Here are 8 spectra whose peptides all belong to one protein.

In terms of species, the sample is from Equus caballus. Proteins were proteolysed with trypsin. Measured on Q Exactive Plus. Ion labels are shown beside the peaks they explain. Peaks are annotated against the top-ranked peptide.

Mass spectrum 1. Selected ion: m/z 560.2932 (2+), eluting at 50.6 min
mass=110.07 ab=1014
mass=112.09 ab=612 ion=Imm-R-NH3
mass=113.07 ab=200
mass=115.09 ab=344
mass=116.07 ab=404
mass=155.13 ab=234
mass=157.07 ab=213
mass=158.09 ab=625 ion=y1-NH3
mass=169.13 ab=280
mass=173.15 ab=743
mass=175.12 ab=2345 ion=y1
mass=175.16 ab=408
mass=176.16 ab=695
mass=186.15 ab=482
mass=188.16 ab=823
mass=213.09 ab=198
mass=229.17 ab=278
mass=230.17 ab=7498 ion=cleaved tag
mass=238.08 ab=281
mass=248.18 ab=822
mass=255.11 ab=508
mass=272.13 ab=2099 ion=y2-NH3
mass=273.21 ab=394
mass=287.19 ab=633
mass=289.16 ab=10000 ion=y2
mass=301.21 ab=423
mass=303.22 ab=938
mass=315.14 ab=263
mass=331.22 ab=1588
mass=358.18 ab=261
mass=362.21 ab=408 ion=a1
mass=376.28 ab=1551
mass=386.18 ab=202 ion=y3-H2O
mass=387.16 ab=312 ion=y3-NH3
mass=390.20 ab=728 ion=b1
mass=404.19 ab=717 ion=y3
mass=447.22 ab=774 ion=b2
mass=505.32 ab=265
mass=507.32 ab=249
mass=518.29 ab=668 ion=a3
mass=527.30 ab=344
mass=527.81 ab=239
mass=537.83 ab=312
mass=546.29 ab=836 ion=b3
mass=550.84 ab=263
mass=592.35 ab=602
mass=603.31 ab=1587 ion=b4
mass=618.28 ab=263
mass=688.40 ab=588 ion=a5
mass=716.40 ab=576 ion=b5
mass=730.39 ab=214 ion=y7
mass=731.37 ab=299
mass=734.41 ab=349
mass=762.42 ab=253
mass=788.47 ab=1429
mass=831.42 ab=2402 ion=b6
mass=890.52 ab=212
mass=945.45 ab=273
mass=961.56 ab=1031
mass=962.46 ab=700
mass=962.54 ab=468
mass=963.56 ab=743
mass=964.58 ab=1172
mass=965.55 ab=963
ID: (tmt)-C(cam)GVGIN(deam)NR
Certainty: high

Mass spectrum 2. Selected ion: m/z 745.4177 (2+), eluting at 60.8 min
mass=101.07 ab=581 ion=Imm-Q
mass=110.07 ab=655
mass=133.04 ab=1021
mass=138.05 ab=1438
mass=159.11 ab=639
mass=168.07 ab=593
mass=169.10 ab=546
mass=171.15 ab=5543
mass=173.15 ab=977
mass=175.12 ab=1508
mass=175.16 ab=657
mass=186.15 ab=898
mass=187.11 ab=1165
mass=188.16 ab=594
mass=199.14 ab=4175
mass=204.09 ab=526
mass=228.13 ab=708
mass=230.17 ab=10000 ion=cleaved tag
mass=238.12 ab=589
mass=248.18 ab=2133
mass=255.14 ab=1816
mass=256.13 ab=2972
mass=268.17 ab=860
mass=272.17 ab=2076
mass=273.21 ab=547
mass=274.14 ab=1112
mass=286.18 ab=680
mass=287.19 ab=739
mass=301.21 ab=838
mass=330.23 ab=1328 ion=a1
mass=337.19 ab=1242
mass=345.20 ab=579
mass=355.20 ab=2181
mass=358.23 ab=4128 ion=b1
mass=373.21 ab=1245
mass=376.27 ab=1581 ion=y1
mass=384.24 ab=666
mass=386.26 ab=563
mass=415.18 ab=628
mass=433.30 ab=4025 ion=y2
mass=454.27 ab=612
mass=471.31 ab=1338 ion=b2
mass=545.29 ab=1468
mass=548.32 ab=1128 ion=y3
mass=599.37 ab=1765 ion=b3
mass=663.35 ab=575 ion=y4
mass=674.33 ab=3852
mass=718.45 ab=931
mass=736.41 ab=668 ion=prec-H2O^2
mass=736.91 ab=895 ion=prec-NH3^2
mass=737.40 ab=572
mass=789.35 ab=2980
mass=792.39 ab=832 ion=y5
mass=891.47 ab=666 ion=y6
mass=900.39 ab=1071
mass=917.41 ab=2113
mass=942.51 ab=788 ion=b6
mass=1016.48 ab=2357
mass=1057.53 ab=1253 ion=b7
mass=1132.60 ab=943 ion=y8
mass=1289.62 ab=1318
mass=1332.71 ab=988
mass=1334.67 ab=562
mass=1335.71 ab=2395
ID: (tmt)-QLQVEDDGK(tmt)
Certainty: high

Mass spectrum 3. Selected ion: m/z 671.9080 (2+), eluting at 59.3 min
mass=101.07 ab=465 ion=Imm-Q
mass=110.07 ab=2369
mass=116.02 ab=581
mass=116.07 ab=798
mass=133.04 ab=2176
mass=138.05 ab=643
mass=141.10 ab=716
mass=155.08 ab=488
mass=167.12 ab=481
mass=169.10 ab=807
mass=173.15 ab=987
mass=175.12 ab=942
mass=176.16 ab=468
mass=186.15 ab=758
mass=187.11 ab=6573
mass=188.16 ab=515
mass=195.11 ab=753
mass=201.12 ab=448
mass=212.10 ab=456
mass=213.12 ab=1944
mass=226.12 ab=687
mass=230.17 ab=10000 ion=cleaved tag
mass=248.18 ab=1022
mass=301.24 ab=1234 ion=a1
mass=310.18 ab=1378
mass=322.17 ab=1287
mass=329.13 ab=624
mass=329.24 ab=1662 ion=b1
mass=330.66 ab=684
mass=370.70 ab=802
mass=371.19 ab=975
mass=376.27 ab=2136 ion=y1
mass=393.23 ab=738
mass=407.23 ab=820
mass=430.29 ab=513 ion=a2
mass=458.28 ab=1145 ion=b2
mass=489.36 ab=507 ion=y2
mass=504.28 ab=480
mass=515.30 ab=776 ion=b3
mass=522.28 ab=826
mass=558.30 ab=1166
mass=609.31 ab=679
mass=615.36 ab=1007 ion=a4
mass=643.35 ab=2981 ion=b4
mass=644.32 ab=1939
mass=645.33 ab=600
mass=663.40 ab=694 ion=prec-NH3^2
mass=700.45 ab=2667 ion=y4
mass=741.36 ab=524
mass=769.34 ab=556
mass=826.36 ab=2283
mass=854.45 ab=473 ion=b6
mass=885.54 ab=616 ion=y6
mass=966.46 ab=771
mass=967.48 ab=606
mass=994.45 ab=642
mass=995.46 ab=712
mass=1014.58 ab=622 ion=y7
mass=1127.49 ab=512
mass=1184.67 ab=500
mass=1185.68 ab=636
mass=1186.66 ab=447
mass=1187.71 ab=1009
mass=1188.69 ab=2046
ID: (tmt)-VEGQPNLK(tmt)
Certainty: high

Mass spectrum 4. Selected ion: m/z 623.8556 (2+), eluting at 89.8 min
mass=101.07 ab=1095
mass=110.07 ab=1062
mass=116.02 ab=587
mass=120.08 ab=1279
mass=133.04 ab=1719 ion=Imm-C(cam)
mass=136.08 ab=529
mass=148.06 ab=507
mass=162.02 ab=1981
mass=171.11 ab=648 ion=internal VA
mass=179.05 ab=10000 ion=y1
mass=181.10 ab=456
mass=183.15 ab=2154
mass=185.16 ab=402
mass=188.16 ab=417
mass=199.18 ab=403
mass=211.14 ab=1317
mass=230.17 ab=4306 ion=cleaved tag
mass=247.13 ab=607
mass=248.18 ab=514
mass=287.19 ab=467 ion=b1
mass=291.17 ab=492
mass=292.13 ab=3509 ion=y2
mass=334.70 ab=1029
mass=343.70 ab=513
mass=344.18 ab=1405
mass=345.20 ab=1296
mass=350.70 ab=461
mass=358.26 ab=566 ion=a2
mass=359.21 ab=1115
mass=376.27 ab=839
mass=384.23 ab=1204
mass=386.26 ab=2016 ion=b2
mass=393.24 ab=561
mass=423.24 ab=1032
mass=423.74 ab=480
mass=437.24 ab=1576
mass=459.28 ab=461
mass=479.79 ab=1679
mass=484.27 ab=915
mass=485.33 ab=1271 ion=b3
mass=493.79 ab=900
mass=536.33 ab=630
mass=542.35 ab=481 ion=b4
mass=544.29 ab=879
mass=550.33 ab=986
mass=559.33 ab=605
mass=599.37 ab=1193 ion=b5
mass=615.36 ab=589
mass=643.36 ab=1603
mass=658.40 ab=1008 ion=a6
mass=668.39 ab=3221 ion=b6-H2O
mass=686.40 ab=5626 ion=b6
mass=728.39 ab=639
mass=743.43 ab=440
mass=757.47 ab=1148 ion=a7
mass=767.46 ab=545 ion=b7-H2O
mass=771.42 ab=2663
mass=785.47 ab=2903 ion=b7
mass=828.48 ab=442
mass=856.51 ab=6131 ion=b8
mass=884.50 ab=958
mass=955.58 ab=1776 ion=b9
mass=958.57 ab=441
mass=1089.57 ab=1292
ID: (tmt)-GVVGGSVAVLC(cam)
Certainty: high

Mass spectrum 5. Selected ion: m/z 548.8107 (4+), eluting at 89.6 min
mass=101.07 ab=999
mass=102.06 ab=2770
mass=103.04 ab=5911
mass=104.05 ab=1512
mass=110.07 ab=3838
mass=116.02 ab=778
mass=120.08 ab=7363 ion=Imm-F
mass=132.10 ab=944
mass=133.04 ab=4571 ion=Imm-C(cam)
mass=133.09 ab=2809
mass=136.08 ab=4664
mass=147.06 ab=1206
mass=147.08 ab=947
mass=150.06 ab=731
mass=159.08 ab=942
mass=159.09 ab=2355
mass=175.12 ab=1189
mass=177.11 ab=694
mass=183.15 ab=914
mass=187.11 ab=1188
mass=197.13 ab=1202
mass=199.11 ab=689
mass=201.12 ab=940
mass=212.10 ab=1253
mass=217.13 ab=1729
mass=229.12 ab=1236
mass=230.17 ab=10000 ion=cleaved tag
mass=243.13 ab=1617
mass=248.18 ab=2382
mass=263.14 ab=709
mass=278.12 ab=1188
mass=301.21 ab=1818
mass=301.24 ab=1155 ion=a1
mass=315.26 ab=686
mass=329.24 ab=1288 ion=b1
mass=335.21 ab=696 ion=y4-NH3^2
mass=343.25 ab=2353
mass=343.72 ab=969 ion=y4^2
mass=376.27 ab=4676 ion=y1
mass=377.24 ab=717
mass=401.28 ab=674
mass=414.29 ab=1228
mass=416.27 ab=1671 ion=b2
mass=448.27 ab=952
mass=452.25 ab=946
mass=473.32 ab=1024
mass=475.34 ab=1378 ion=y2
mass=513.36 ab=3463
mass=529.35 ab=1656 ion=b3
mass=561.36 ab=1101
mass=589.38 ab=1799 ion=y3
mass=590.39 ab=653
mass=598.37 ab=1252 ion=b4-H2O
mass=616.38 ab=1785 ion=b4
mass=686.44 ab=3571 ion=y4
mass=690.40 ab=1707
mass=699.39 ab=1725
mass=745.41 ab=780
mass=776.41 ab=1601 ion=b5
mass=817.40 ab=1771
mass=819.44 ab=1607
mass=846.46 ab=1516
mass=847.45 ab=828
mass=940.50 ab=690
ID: (tmt)-VSISC(cam)PFTSANLPNVK(tmt)
Certainty: high

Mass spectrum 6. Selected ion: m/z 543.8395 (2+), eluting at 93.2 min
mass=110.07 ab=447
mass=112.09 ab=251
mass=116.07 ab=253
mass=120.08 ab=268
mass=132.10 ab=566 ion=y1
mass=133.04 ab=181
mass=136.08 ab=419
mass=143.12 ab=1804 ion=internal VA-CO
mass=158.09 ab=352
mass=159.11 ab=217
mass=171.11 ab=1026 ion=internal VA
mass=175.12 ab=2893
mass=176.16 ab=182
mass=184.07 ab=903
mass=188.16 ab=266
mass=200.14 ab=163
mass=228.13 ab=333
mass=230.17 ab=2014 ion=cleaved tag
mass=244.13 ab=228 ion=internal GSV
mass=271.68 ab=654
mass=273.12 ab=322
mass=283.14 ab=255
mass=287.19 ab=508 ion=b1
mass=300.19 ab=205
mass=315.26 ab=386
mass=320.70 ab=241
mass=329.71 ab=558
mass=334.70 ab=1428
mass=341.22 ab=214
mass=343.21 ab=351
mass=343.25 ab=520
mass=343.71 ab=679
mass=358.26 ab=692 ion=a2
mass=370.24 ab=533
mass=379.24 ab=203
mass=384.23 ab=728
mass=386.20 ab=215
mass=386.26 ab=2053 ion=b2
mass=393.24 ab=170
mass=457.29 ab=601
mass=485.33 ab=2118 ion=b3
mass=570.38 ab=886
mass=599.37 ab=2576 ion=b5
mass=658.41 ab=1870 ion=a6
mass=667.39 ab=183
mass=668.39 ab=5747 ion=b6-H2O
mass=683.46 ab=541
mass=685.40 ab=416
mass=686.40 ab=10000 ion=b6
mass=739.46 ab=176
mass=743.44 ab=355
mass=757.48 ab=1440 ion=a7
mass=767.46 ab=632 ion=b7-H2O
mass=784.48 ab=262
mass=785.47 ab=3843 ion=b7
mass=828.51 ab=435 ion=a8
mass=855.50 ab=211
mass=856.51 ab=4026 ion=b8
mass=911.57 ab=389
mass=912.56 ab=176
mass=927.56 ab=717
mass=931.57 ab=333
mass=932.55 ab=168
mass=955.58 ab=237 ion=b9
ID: (tmt)-GVVGGSVAVL
Certainty: high

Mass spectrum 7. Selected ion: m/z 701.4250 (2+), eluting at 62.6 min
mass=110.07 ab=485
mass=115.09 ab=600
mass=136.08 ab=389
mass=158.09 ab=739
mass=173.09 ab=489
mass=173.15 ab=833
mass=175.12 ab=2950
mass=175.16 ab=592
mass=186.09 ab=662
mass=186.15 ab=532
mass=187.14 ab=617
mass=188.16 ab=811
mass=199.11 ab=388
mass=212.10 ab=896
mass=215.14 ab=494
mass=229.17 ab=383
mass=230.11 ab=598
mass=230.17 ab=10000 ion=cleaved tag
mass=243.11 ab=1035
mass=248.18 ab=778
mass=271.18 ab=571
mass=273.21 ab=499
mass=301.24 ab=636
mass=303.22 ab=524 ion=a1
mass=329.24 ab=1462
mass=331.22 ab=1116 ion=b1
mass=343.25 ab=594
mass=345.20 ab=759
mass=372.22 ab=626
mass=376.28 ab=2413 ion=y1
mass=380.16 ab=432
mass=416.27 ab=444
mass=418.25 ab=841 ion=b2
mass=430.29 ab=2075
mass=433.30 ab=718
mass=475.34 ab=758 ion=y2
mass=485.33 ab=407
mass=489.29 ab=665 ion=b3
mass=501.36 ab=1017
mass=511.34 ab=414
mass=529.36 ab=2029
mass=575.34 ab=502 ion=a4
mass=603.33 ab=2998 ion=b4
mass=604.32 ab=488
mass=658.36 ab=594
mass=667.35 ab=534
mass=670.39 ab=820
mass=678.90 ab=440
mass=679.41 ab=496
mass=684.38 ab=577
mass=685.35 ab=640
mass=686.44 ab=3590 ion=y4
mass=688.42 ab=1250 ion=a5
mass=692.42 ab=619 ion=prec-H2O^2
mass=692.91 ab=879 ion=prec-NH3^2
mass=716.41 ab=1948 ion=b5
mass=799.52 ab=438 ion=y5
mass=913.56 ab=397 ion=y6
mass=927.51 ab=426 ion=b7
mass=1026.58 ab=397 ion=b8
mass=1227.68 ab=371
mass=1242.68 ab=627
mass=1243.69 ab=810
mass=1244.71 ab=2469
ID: (tmt)-TSANLPNVK(tmt)
Certainty: high

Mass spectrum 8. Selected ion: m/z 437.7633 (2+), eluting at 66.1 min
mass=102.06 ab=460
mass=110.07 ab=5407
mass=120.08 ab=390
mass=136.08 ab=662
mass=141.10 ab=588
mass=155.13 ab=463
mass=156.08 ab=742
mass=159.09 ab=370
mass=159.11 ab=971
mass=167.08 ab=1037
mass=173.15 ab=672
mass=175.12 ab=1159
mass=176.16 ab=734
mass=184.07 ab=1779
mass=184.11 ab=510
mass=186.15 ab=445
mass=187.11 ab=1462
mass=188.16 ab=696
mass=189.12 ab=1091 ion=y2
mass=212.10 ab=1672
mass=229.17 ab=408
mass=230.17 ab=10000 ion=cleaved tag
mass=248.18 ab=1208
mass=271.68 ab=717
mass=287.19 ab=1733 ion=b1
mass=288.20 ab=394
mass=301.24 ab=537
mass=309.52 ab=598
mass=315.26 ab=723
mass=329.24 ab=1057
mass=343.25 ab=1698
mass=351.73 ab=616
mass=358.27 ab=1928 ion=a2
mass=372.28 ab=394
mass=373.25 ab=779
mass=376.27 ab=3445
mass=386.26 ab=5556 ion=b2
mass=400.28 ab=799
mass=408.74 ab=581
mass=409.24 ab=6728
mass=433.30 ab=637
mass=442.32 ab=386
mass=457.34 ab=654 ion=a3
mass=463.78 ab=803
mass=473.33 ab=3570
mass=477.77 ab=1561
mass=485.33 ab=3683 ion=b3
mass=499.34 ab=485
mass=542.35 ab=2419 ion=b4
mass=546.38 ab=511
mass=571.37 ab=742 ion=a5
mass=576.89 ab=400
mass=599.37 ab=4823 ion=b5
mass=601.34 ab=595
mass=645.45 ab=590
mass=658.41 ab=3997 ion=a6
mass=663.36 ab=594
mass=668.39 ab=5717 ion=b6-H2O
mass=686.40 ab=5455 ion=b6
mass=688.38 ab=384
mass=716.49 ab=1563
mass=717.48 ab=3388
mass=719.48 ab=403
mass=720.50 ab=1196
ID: (tmt)-GVVGGSVA
Certainty: high

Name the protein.
Polymeric immunoglobulin receptor (PIGR, A0A9L0T780).

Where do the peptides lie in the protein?
CGVGINNR (210-217), VSISCPFTSANLPNVK (248-263), TSANLPNVK (255-263), QLQVEDDGK (310-318), GVVGGSVA (460-467), GVVGGSVAVL (460-469), GVVGGSVAVLC (460-470), VEGQPNLK (560-567).

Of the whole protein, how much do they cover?
A total of 52 of 862 residues (6%).